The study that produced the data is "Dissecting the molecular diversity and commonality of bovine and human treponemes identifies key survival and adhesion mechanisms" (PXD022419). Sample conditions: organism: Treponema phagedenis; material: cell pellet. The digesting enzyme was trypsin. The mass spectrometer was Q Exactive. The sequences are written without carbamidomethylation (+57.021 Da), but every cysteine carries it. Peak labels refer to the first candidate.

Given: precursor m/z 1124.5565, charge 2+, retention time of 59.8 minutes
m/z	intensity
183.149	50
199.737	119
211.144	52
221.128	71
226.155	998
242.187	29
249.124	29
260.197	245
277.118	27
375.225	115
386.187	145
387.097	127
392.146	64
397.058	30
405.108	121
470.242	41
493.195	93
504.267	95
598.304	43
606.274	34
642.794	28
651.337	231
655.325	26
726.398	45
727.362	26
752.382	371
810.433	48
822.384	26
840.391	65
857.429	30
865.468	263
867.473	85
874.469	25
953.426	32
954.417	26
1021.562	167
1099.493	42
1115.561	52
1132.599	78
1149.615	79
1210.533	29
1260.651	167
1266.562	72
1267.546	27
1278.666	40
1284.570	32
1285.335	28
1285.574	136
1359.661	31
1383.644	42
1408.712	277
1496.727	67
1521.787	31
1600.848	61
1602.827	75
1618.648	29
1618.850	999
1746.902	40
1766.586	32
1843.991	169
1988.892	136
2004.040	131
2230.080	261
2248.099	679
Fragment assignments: 260.197: y2 +LK, 375.225: y3 +D, 504.267: y4 +E, 651.337: y5 +F, 752.382: y6 +T, 865.468: y7 +L, 1021.562: y9 +GV, 1149.615: y10 +Q, 1408.712: y12 +MQ, 1521.787: y13 +I, 1618.850: y14 +P, 1843.991: y16 +PK, 2004.040: y17 +C, 405.108: b3 +EDC, 840.391: b7, 1099.493: b9 +MQ, 1284.570: b11 +QG, 642.794: b11^2, 1383.644: b12 +V, 1496.727: b13 +L, 1988.892: b17, 242.187: y2-18, 1132.599: y10-17, 1260.651: y11-17, 1600.848: y14-18, 387.097: b3-18, 822.384: b7-18, 953.426: b8-18, 954.417: b8-17, 1210.533: b10-17, 1266.562: b11-18, 1267.546: b11-17, 1115.561: precursor-18^2, 2248.099: precursor, 183.149: internal-PI-28, 211.144: internal-PI, 221.128: internal-TF-28, 226.155: internal-PK, 249.124: internal-TF, 277.118: internal-FE, 386.187: internal-CPK, 392.146: internal-FED, 470.242: internal-PIMQ, 493.195: internal-TFED, 598.304: internal-PIMQQ, 655.325: internal-PIMQQG
Putative peptide: EDCPKPIMQQGVLTFEDLK
Reliability: firm
Calculated monoisotopic mass: 2247.0915 Da